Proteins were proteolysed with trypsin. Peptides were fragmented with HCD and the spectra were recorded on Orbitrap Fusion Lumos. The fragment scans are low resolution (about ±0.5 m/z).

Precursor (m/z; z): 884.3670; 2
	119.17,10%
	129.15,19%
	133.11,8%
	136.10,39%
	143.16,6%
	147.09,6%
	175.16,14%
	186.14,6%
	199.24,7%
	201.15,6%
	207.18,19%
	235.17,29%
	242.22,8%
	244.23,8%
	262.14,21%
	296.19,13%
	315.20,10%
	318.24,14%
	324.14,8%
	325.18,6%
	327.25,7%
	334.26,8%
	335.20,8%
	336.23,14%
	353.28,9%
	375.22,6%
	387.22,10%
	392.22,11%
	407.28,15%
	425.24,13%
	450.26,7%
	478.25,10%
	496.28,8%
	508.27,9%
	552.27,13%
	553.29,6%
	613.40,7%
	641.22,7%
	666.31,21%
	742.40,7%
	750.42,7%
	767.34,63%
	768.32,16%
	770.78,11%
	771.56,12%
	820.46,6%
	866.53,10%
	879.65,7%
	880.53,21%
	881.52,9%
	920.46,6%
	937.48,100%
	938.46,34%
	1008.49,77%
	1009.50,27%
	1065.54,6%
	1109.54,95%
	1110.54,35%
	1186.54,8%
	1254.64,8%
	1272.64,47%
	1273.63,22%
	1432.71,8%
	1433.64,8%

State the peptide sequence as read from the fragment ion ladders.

Precursor m/z 884.3670, charge 2+, neutral mass 1766.719 Da.

y series, read from the C-terminus, starting from water plus a proton (19.018):
y1 175.16: +156.14 = R
y2 335.20: +160.04 = C(+57.02)
y3 392.22: +57.02 = G
y4 552.27: +160.05 = C(+57.02)
y5 666.31: +114.04 = N
y6 767.34: +101.03 = T
y7 880.53: +113.19 = L/I
y8 937.48: +56.95 = G
y9 1008.49: +71.01 = A
y10 1109.54: +101.05 = T
y11 1272.64: +163.10 = Y
y12 1432.71: +160.07 = C(+57.02)
End of the y ladder to MH+: 335.02 = a stretch of undetermined residues

b ions: N-terminus first, starting mass one proton (1.007):
b2 235.17: +234.16 = maybe A + Y, or F + S, or H + P, or M(+15.99) + S; order not shown
b3 336.23: +101.06 = T
b4 496.28: +160.05 = C(+57.02)
b? 1433.64: +937.36 = a stretch of undetermined residues
Last b ion to MH+ minus water: 316.08 = maybe C(+57.02) + R; order not shown

That gives {234.16}TC[+57.0215]YTAGLTNC[+57.0215]GC[+57.0215]R; these steps do not settle the rest. L = Leu or Ile.

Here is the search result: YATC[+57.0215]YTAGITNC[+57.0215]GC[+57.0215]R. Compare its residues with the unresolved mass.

- YA: calculated 234.100, observed 234.16
Its calculated mass is 1766.717 Da, and the precursor gives 1766.719.

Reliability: 0.99
Matched peaks: 937.48 -> y8; 1109.54 -> y10; 1008.49 -> y9; 767.34 -> y6; 1272.64 -> y11; 1110.54 -> y10+i; 938.46 -> y8+i; 235.17 -> b2; 1009.50 -> y9+i; 1273.63 -> y11+i; 880.53 -> y7; 666.31 -> y5; 207.18 -> a2; 768.32 -> y6+i; 336.23 -> b3; 175.16 -> y1; 318.24 -> b3-H2O; 552.27 -> y4; 392.22 -> y3; 478.25 -> b4-H2O; 881.52 -> y7+i; 335.20 -> y2; 1432.71 -> y12; 1254.64 -> y11-H2O; 1433.64 -> b13; 496.28 -> b4; 750.42 -> y6-NH3; 641.22 -> b5-H2O; 742.40 -> b6-H2O; 920.46 -> y8-NH3; 553.29 -> y4+i; 375.22 -> y3-NH3